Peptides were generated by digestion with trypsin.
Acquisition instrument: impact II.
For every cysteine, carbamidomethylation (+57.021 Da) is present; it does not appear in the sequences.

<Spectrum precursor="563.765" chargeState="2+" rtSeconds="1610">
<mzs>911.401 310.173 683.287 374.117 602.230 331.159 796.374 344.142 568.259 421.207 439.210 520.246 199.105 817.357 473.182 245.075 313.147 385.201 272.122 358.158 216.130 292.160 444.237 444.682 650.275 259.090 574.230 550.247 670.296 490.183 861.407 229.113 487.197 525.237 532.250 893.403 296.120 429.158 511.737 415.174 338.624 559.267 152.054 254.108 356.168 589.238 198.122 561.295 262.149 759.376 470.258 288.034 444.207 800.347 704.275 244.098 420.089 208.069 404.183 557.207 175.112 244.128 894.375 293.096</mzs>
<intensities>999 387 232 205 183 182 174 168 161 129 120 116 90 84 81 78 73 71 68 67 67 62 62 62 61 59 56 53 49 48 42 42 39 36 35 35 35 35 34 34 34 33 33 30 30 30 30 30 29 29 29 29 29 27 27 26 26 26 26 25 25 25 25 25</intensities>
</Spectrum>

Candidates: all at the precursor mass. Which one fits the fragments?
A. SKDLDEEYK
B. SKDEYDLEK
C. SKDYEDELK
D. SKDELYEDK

SKDLDEEYK, choice A.

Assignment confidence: 99%
Ion assignments:
- 310.173: y2
- 439.210: y3
- 568.259: y4
- 683.287: y5
- 796.374: y6
- 911.401: y7
- 520.246: y8++
- 216.130: b2
- 331.159: b3
- 444.237: b4
- 559.267: b5
- 817.357: b7
- 421.207: y3-H2O
- 550.247: y4-H2O
- 893.403: y7-H2O
- 894.375: y7-NH3
- 511.737: y8-NH3++
- 198.122: b2-H2O
- 199.105: b2-NH3
- 313.147: b3-H2O
- 670.296: b6-H2O
- 244.128: int KD
- 245.075: int DE
- 259.090: int EE
- 344.142: int DLD
- 358.158: int LDE
- 374.117: int DEE
- 473.182: int DLDE